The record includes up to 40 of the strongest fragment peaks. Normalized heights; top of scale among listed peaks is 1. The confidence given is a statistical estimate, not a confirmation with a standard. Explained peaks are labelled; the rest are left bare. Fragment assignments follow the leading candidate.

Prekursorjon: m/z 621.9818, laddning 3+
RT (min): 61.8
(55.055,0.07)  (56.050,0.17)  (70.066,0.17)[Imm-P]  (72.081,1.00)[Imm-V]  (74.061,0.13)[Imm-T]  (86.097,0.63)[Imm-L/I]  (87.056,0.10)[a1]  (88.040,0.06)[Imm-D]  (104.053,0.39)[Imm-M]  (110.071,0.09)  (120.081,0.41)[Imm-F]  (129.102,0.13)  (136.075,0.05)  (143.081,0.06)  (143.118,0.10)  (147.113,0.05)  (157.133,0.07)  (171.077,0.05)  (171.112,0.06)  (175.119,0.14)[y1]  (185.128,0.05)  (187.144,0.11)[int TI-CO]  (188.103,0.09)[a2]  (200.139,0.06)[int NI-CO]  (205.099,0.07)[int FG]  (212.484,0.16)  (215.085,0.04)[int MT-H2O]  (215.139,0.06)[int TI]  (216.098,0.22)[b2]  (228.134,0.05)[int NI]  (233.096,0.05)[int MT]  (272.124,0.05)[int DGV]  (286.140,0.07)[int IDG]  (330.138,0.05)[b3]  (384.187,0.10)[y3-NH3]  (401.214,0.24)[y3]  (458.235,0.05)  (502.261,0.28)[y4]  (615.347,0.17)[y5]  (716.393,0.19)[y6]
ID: NTNIDGVFGVMTITPER
Certainty: high
Chemical formula: C80H130N22O27S; Explained intensity: 81%; Cleavages seen: 7 of 16; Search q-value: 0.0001

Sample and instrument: The sample was prepared from Fructobacillus tropaeoli. Sample details: strain: CRL 2034; material: cell-free extract; medium: MRSf; time: 24 h growth; extract: size-exclusion chromatography selenium peak fraction, trypsin digest. Protease: trypsin. The mass spectrometer used was Q Exactive HF, with HCD as the fragmentation method.